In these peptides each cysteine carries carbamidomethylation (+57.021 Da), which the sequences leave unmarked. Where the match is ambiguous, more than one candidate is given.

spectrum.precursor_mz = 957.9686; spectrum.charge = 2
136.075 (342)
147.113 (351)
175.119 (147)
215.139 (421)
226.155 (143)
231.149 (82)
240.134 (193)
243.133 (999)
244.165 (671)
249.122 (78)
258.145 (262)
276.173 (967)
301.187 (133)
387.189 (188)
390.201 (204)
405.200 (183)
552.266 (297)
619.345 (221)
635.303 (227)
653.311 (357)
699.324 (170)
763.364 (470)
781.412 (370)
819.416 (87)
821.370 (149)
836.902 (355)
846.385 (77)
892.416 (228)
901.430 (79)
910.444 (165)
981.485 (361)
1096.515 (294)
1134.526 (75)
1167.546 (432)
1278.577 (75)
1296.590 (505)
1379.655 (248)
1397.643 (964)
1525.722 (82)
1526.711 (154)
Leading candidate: IEFKTEADAEKTFEEK (prob. 99%)
Modified residues: none
Chemical formula: C85H131N19O31
Calculated mass: 1913.9258 Da
Mass error: -1.7 ppm
Backbone bonds with an ion: 14 of 15
Precursor neutral mass: 1913.923 Da
Order not shown by the fragments: none
Interpreted peaks:
- y1, 147.113
- y3, 405.200
- y4, 552.266
- y5, 653.311
- y6, 781.412
- y7, 910.444
- y8, 981.485
- y9, 1096.515
- y10, 1167.546
- y11, 1296.590
- y12, 1397.643
- y12++, 699.324
- y13, 1525.722
- y13++, 763.364
- y14++, 836.902
- y15++, 901.430
- b2, 243.133
- b3, 390.201
- b5, 619.345
- b7, 819.416
- b10, 1134.526
- y2-H2O, 258.145
- y3-H2O, 387.189
- y5-H2O, 635.303
- y11-H2O, 1278.577
- y15-H2O++, 892.416
- a2, 215.139
- TF internal, 249.122

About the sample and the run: The sample was taken from Homo sapiens. MS2 fragmentation method: HCD.